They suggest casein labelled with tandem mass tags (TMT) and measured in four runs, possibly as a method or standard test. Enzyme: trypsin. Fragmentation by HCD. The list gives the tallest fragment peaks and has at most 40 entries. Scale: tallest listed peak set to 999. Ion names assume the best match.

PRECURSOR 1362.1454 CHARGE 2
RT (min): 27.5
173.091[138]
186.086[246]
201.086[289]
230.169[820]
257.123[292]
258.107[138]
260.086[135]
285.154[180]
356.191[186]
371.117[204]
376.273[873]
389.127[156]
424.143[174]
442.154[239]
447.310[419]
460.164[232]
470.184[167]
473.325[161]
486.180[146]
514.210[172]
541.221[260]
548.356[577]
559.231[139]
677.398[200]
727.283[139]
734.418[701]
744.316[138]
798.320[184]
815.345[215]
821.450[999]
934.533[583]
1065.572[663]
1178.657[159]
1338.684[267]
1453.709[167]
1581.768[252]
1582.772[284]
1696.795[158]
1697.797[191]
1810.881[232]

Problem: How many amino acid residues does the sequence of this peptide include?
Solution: The peptide has 25 residues.

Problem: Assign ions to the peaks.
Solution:
mz,ion
173.091,a2
186.086,internal-AN
201.086,b2
230.169,tag ion
257.123,internal-ANA
258.107,b3
260.086,internal-GSD
285.154,internal-VAN
356.191,internal-VANA
376.273,y1
389.127,internal-EGSD
442.154,b5-H2O
447.310,y2
460.164,b5
541.221,b6-H2O
548.356,y3
559.231,b6
677.398,y4
727.283,b8-NH3
734.418,y5
744.316,b8
798.320,b9-NH3
815.345,b9
821.450,y6
934.533,y7
1065.572,y8
1178.657,y9
1338.684,y10
1453.709,y11
1581.768,y13
1582.772,y13 13C
1696.795,y14
1697.797,y14 13C

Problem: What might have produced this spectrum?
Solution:
1) AEGSDVANAVLDGADC[Carbamidomethyl]IMLSGETAK[TMT6plex] (prob. 0.99)